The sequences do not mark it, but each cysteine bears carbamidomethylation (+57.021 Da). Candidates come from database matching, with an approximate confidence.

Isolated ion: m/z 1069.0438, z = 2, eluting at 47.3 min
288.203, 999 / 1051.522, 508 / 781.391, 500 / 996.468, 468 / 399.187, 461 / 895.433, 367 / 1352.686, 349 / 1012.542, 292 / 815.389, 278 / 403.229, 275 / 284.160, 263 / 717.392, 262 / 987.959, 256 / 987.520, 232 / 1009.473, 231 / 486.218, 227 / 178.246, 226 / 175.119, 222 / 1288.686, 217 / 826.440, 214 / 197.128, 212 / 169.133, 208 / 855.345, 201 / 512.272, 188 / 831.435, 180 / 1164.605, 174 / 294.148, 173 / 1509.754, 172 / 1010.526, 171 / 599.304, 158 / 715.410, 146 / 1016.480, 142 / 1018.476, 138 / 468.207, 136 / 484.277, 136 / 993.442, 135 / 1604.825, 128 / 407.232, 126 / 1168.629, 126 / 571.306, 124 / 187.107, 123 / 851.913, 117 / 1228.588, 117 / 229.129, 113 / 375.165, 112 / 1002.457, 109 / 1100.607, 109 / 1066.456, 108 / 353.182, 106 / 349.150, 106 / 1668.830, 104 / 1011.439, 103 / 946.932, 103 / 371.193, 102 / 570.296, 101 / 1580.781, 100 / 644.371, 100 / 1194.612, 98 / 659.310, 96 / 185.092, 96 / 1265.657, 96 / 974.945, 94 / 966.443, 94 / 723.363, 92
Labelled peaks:
187.11: b2
284.16: internal VSP
294.15: y2
353.18: b4-H2O
371.19: b4
375.17: internal PNY
399.19: internal PVSD
407.23: y3
512.27: internal PVSDI
570.30: y4
599.30: internal PVSDIS
717.39: y6-CH4SO
781.39: y6
831.44: y7-CH4SO
895.43: y7
987.52: y9-CH4SO
1051.52: y9
1100.61: y10-CH4SO
1164.61: y10
1265.66: y11
1288.69: y12-CH4SO
1352.69: y12
Shortlist:
- SVSPVSDISTLGVNPNYLM[Oxidation]K (0.99)
Elemental formula: C93H153N23O32S
Theoretical neutral mass: 2136.0773 Da
Intensity explained: 39%
Bonds covered: 11 of 19

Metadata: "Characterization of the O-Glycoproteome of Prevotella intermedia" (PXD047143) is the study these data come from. The sample derives from Prevotella intermedia ATCC 25611 = DSM 20706. Sample details: strain: ATCC 25611. The proteins were cleaved with trypsin. Mass spectrometer: Orbitrap Fusion Lumos.